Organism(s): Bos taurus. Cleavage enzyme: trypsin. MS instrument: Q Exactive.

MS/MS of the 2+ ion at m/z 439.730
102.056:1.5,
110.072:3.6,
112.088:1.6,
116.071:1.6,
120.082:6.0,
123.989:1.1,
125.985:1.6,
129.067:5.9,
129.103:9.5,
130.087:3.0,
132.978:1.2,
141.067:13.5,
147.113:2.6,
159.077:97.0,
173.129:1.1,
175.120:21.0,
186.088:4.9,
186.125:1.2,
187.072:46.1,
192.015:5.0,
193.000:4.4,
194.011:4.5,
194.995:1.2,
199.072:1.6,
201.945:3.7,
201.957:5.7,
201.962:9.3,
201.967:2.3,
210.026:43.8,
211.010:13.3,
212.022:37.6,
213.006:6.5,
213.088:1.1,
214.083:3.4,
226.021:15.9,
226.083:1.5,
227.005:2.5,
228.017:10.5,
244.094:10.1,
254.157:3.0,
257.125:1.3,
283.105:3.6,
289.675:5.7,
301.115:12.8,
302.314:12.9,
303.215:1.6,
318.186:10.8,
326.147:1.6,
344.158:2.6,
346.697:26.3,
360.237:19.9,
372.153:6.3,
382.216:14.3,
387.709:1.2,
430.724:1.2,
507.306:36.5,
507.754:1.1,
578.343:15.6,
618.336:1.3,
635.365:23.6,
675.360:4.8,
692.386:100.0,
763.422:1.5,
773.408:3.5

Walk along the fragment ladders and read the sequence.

For the precursor at m/z 439.730 in charge state 2+, the neutral mass is 877.445 Da.

The y series goes from the C-terminus, and its starting value is water plus a proton (19.018):
y1 175.120: +156.102 = R
y2 303.215: +128.095 = K
y3 360.237: +57.022 = G
y4 507.306: +147.069 = F
y5 578.343: +71.037 = A
y6 635.365: +57.022 = G
y7 692.386: +57.021 = G
y8 763.422: +71.036 = A
From the last y ion to the whole peptide (MH+): 115.03 = D

Reading from the N-terminal end, the b series starts at a proton (1.007):
b ion 187.072: +186.065 = a gap consistent with W, or A + D, or E + G
b ion 244.094: +57.022 = G
b ion 301.115: +57.021 = G
b ion 372.153: +71.038 = A

Match = DAGGAFGKR, mass (calc.) = 877.441 Da.

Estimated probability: 99%
Fragment ions: imm R-NH3 (112.09); imm F (120.08); AG internal (129.07); a2 (159.08); y1 (175.12); AGG internal (186.09); GK internal (186.13); b2 (187.07); b3-H2O (226.08); b3 (244.09); y4++ (254.16); AGGA internal (257.13); b4-H2O (283.11); y5++ (289.68); b4 (301.12); y2 (303.22); y6++ (318.19); b8-NH3++ (344.16); y7++ (346.70); y3 (360.24); b5 (372.15); y8++ (382.22); parent-H2O++ (430.72); y4 (507.31); y5 (578.34); y6-NH3 (618.34); y6 (635.37); y7-NH3 (675.36); y7 (692.39); y8 (763.42)